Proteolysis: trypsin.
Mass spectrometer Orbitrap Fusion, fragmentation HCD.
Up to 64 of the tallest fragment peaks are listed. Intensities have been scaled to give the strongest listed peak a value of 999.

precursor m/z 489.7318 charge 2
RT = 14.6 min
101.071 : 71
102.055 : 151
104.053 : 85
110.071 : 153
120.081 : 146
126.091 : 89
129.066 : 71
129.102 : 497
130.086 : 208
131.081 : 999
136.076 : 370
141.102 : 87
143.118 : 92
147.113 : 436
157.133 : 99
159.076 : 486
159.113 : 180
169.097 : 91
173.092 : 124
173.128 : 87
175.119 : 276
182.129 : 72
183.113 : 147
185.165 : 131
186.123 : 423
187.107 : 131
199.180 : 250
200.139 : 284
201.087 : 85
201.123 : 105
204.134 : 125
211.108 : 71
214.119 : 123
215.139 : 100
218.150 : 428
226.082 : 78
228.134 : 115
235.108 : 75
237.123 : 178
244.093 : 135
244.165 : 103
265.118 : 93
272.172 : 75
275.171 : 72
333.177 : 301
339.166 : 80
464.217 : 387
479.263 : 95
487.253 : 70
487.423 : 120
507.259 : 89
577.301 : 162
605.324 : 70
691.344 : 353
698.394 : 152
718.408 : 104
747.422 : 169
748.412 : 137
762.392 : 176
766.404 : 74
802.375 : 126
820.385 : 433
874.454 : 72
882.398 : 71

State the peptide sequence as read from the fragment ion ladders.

Converting the precursor at m/z 489.7318 (2+) to neutral mass gives 977.449 Da.

y ions read from the C-terminal end; the starting point is water plus a proton (19.018):
y1 147.113: +128.095 = K
y2 218.150: +71.037 = A
y3 333.177: +115.027 = D
y4 464.217: +131.040 = M
y5 577.301: +113.084 = L/I
y6 691.344: +114.043 = N
y7 820.385: +129.041 = E
From: last y ion; to: whole peptide (MH+); difference: 158.07 = perhaps A + S, or G + T (order unknown)

What the steps support is [158.07 Da]ENLMDAK; they leave the rest open. I and L are not distinguished.

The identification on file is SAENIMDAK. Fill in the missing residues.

The gap of 158.07 is SA, calculated 158.069.
Total: 977.449 Da calculated, 977.449 Da from the precursor.

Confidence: 99%
Fragment matches:
102.055  imm E
104.053  imm M
129.102  y1-H2O
130.086  y1-NH3
131.081  a2
147.113  y1
159.076  b2
200.139  y2-H2O
201.123  y2-NH3
218.150  y2
333.177  y3
464.217  y4
577.301  y5
691.344  y6
802.375  y7-H2O
820.385  y7